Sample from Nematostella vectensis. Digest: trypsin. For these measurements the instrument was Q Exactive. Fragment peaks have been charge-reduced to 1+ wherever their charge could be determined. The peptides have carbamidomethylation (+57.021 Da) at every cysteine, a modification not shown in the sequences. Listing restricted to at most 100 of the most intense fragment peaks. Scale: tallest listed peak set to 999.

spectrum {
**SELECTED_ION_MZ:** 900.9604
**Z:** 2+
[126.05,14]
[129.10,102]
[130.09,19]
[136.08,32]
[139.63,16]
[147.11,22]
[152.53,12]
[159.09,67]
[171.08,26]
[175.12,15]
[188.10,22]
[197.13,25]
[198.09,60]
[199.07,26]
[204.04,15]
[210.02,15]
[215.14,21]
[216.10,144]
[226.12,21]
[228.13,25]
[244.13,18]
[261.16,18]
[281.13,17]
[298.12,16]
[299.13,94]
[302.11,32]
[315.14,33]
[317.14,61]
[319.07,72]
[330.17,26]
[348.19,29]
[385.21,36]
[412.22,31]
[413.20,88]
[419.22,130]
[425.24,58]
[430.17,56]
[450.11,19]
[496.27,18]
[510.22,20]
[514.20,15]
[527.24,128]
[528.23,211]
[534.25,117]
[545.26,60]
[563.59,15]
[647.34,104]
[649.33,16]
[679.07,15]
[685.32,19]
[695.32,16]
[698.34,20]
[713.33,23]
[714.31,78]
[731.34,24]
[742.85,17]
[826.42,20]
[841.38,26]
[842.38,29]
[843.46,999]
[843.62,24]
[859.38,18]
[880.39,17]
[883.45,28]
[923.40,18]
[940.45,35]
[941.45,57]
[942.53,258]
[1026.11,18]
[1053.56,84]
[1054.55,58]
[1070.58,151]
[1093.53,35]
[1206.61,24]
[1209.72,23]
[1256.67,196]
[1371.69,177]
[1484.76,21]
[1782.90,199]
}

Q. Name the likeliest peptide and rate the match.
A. QSTLDWQVPVIDASNK
Match confidence: confident, 99%
Competing matches: none

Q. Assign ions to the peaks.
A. y8+ = 843.46 | y9+ = 942.53 | b5-NH3+ = 528.23 | y11+ = 1256.67 | y12+ = 1371.69 | y10+ = 1070.58 | b2+ = 216.10 | y4+ = 419.22 | b5-H2O+ = 527.24 | y5+ = 534.25 | y6+ = 647.34 | y1-H2O+ = 129.10 | b3-H2O+ = 299.13 | b4-NH3+ = 413.20 | y10-NH3+ = 1053.56 | b6-NH3+ = 714.31 | immonium W = 159.09 | b3+ = 317.14 | b2-H2O+ = 198.09 | b5+ = 545.26 | int. PVID = 425.24 | b8-NH3+ = 941.45 | int. DWQ = 430.17 | b8-H2O+ = 940.45 | int. WQ = 315.14 | int. DW = 302.11 | b4-H2O+ = 412.22 | y3+ = 348.19 | b2-NH3+ = 199.07 | int. TLD = 330.17 | b7-H2O+ = 841.38 | int. VP = 197.13 | int. QV = 228.13 | b6+ = 731.34 | b6-H2O+ = 713.33 | y1+ = 147.11 | a2+ = 188.10 | int. TL = 215.14 | y13+ = 1484.76 | y8-NH3+ = 826.42 | y1-NH3+ = 130.09 | y2+ = 261.16 | int. PVIDA = 496.27 | y2-NH3+ = 244.13

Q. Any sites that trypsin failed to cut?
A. No site was missed.

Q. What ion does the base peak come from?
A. For m/z 843.46, the assignment is y8+: the last 8 residues (PVIDASNK), charge 1+.

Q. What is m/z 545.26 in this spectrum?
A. m/z 545.26 = b5+; the first 5 residues (QSTLD), charge 1+.

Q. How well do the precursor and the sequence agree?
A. Compared with the calculated m/z (900.9600), the error amounts to +0.5 ppm.